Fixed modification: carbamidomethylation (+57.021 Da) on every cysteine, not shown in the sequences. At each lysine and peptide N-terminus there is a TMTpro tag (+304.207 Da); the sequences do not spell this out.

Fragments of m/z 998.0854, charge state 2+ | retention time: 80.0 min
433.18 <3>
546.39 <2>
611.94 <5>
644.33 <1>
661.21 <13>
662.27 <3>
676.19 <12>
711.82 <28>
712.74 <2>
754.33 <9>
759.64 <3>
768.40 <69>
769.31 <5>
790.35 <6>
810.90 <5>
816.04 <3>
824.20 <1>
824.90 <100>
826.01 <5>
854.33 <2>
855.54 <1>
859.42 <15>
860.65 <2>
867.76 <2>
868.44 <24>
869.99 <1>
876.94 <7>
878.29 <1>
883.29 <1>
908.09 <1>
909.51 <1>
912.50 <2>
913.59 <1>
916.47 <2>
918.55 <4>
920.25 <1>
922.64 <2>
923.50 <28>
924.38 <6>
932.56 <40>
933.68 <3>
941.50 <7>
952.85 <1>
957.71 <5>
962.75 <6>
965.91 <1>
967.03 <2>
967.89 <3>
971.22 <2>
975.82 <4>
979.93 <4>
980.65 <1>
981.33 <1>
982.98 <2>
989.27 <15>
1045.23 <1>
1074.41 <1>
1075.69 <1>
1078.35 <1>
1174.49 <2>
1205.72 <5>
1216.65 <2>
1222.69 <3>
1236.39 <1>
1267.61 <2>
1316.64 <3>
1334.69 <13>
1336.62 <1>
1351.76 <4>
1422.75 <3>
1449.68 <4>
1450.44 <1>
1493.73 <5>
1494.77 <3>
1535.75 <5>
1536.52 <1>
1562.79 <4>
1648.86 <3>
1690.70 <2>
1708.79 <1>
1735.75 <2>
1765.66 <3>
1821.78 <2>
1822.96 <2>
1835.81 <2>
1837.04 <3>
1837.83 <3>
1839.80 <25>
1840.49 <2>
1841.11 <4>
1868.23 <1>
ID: QLDEKEALISQL (almost certain)
Theoretical neutral mass: 1994.1545 Da
Error: +0.9 ppm
Bonds covered: 11 of 11
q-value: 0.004
Organism: Homo sapiens
Specificity: one end was not made by the enzyme
Peak labels:
* 433.18 = b1
* 546.39 = b2
* 661.21 = b3
* 662.27 = b3 isotope
* 676.19 = b6^2
* 711.82 = b7^2
* 768.40 = b8^2
* 790.35 = b4
* 824.90 = b9^2
* 859.42 = b10-18^2
* 868.44 = b10^2
* 923.50 = b11-18^2
* 932.56 = b11^2
* 989.27 = parent-18^2
* 1222.69 = b5
* 1316.64 = y9-18
* 1334.69 = y9
* 1351.76 = b6
* 1422.75 = b7
* 1449.68 = y10
* 1535.75 = b8
* 1562.79 = y11
* 1648.86 = b9

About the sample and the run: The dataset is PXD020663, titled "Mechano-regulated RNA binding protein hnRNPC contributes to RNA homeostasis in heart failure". The biological source of the sample is Homo sapiens. Digestion: trypsin. Mass spectrometer Orbitrap Fusion Lumos, fragmentation CID. The fragment scans are low resolution (about ±0.5 m/z).